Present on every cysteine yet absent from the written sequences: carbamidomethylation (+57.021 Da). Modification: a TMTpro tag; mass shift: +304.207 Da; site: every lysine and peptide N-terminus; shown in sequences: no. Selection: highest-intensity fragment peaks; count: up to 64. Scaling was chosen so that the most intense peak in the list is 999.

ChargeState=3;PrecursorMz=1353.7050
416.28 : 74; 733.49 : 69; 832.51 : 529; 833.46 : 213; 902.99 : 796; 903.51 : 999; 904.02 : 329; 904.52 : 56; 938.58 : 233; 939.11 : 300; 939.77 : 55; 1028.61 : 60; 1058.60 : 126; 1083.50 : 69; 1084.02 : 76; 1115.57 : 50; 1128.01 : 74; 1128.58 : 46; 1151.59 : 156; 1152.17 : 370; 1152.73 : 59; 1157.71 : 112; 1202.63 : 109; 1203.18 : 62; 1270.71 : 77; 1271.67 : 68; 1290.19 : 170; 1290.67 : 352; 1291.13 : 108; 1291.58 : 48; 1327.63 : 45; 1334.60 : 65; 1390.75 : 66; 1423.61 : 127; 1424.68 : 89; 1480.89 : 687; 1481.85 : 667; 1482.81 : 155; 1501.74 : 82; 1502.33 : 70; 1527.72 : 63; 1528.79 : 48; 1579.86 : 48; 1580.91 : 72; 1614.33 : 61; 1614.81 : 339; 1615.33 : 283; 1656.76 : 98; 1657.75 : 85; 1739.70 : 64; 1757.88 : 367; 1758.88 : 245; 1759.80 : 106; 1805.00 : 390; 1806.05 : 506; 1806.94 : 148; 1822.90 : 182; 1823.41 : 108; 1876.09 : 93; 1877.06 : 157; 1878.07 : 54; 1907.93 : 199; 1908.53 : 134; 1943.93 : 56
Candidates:
1. VAEEVPEGPDAEETPDTLAPQVPIIEDVLDAVGIAR, 0.90
Calculated mass: 4058.0908 Da
Bonds covered: 17 of 35
From protein: 5'-3' exonuclease (KY5_1422, A0A291Q3U6)
Position in protein: 75-110
Protein's organism: Streptomyces formicae
Fragment assignments: y4 = 416.28, b4 = 733.49, b5 = 832.51, b5+i = 833.46, y17^2 = 903.51, y18^2 = 938.58, y10 = 1028.61, b7 = 1058.60, b18-18^2 = 1083.50, b8 = 1115.57, b19^2 = 1128.01, y22^2 = 1151.59, y11 = 1157.71, y23^2 = 1202.63, y12 = 1270.71, y12+i = 1271.67, b22^2 = 1290.19, b10 = 1327.63, y14 = 1480.89, y14+i = 1481.85, y29^2 = 1501.74, b12 = 1527.72, b12+i = 1528.79, y15 = 1579.86, y31^2 = 1614.81, b13 = 1656.76, b13+i = 1657.75, b14 = 1757.88, b14+i = 1758.88, y17 = 1805.00, y17+i = 1806.05, b32^2 = 1822.90, y18 = 1876.09, b34^2 = 1907.93

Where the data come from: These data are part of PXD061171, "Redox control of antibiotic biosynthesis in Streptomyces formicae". The origin of the sample is Streptomyces formicae. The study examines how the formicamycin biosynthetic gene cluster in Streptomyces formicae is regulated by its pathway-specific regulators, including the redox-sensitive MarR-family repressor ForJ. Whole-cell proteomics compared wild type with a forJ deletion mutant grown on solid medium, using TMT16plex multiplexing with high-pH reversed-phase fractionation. Recorded for this sample: material: whole-cell biomass; medium: SFM agar; time: 5 days growth. Proteins were proteolysed with trypsin. The mass spectrometer used was Orbitrap Eclipse, with CID as the fragmentation method. Low-resolution MS/MS; allow 0.5 m/z on fragment masses.